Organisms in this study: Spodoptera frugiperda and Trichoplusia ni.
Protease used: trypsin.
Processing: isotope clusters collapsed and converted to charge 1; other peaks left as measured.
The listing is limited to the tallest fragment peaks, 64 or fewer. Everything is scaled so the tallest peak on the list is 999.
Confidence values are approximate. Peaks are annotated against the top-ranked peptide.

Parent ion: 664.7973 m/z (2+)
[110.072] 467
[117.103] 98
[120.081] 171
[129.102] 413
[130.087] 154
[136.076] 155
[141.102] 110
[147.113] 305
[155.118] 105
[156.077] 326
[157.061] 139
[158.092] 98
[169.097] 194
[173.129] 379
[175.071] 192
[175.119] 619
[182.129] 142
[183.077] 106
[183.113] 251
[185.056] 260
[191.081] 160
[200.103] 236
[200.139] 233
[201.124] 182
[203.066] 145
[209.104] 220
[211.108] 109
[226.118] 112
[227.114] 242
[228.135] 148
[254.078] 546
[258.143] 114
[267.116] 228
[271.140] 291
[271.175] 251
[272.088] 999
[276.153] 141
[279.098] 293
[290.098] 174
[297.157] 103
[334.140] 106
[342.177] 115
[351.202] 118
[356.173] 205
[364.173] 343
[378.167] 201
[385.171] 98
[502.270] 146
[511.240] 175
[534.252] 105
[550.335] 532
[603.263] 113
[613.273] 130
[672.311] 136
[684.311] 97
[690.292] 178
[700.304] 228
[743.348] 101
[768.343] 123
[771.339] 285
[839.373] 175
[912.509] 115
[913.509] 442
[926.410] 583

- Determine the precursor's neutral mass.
  Result 1327.580 Da; calc: (m/z − 1.00728) × 2.

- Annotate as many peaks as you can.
  m/z 156.077: y1 +H
m/z 227.114: y2 +A
m/z 364.173: y3 +H
m/z 511.240: y4 +F
m/z 768.343: y6 +EQ
m/z 839.373: y7 +A
m/z 926.410: y8 +S
m/z 203.066: b2 +DS
m/z 290.098: b3 +S
m/z 690.292: b7
m/z 209.104: y2-H2O
m/z 185.056: b2-H2O
m/z 272.088: b3-H2O
m/z 385.171: b4-H2O
m/z 175.071: a2
m/z 356.173: FHA internal
m/z 110.072: imm(H)
m/z 120.081: imm(F)

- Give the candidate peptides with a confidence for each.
  - DSSISAEQFHAH | 99%

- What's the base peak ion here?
  m/z 272.088 is assigned as b3-H2O, that is, the first 3 residues (DSS), charge 1+ after loss of water.